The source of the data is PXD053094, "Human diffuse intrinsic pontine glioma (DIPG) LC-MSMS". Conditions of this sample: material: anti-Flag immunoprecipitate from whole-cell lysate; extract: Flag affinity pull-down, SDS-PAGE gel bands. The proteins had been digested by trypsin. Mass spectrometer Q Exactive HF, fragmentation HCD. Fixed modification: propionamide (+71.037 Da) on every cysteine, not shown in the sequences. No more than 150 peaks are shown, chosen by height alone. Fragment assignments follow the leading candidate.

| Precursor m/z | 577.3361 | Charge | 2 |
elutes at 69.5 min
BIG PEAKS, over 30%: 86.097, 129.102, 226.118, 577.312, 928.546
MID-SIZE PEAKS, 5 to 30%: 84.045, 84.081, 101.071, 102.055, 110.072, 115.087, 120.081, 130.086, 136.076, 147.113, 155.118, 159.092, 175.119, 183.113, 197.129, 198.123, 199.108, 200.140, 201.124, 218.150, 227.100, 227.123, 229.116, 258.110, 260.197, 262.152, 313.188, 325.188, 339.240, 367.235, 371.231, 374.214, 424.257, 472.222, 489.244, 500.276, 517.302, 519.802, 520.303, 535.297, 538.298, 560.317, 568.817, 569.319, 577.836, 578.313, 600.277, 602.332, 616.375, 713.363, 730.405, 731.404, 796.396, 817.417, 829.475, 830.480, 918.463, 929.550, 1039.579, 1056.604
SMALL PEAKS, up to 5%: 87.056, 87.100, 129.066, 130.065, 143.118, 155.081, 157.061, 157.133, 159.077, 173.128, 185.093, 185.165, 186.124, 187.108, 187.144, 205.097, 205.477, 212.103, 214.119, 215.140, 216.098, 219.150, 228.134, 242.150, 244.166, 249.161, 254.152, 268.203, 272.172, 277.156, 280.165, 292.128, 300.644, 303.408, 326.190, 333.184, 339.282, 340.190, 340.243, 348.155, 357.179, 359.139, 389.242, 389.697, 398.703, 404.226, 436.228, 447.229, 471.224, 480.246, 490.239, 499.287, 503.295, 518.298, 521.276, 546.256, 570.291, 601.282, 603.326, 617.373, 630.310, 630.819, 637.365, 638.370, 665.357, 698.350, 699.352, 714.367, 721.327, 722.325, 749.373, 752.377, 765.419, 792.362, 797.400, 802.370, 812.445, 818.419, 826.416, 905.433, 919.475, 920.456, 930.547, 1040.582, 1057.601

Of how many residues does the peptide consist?
Peptide length = 10 residues.

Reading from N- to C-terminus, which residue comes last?
It is lysine (K).

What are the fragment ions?
* 147.113 = y1
* 260.197 = y2
* 389.242 = y3
* 517.302 = y4
* 616.375 = y5
* 730.405 = y6
* 829.475 = y7
* 928.546 = y8
* 1056.604 = y9
* 226.118 = b2
* 325.188 = b3
* 424.257 = b4
* 538.298 = b5
* 637.365 = b6
* 765.419 = b7
* 129.102 = y1-H2O
* 130.086 = y1-NH3
* 371.231 = y3-H2O
* 499.287 = y4-H2O
* 500.276 = y4-NH3
* 812.445 = y7-NH3
* 1039.579 = y9-NH3
* 519.802 = y9-H2O++
* 521.276 = b5-NH3
* 198.123 = a2
* 568.817 = precursor-NH3++
* 186.124 = internal VN-CO
* 200.140 = internal QV-CO
* 214.119 = internal VN
* 228.134 = internal QV
* 258.110 = internal QE
* 313.188 = internal VVN
* 357.179 = internal VQE
* 84.045 = imm. E-H2O
* 84.081 = imm. K-NH3
* 86.097 = imm. L/I
* 87.056 = imm. N
* 101.071 = imm. Q
* 102.055 = imm. E
* 87.100 = imm. L/I 13C
* 227.123 = b2 13C
* 326.190 = b3 13C
* 520.303 = y9-H2O++ 13C
* 569.319 = precursor-NH3++ 13C
* 617.373 = y5 13C
* 638.370 = b6 13C
* 731.404 = y6 13C
* 830.480 = y7 13C
* 929.550 = y8 13C
* 930.547 = y8 13C2
* 1040.582 = y9-NH3 13C
* 1057.601 = y9 13C

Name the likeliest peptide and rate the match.
* PQVVNVQELK (confidence 0.99)